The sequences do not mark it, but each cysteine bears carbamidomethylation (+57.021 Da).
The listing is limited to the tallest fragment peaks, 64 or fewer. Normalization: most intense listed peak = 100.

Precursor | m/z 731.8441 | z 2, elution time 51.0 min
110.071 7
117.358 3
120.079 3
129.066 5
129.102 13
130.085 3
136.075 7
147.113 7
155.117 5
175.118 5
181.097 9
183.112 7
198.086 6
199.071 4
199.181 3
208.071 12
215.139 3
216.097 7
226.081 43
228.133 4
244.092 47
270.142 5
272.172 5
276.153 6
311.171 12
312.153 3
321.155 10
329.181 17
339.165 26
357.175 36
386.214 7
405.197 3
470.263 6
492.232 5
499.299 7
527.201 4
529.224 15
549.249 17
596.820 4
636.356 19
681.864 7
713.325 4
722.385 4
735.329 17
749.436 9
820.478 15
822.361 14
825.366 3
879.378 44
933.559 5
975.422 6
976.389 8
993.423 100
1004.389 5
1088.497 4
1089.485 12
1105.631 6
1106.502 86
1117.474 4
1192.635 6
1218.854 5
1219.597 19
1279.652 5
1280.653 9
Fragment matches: 129.066 a1, 129.102 y1-H2O, 130.085 y1-NH3, 147.113 y1, 216.097 a2, 226.081 b2-H2O, 228.133 int(LN), 244.092 b2, 276.153 y2, 329.181 a3, 339.165 b3-H2O, 357.175 b3, 405.197 y3, 470.263 b4, 492.232 y4, 549.249 y5, 735.329 y6, 822.361 y7, 879.378 y8, 975.422 y9-H2O, 976.389 y9-NH3, 993.423 y9, 1088.497 y10-H2O, 1089.485 y10-NH3, 1106.502 y10, 1219.597 y11
First choice: (+42.01)-NSLLNGSWGSEEK
Chance of being right: 0.99
PTMs: acetylation on the N-terminus; Formula: C62H95N17O24; Calculated monoisotopic mass: 1461.6736 Da; Matched intensity: 69%; Bonds covered: 11 of 12; Organism: Homo sapiens; Order not shown by the fragments: N1-S2

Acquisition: The sample derives from Homo sapiens. Peptides were generated by digestion with trypsin. Precursor fragmentation: HCD.